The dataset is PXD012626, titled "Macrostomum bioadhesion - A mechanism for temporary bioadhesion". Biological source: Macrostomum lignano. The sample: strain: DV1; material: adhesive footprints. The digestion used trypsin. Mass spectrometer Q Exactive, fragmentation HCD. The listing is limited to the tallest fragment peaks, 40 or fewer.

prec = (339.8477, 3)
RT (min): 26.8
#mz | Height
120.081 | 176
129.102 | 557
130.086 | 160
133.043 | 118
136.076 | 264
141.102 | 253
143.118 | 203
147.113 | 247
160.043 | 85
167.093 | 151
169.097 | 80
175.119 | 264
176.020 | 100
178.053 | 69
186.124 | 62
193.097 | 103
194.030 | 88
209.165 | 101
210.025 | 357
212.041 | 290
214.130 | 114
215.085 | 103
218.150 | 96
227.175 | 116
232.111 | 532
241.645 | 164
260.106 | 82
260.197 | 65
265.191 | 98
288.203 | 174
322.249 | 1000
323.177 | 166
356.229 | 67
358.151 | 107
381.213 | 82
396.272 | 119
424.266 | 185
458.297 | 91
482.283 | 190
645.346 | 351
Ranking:
#1 IC[+57.0215]VYH[+57.0215]LR, probability 90%
Backbone bonds with an ion: 4 of 6 | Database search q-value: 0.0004 | Neutral mass: 1016.521 Da | Order taken from the database: I1-V3
Ions assigned: 175.119 -> y1 | 288.203 -> y2 | 482.283 -> y3 | 241.645 -> y3²⁺ | 645.346 -> y4 | 323.177 -> y4²⁺ | 133.043 -> C(cam) immonium | 136.076 -> Y immonium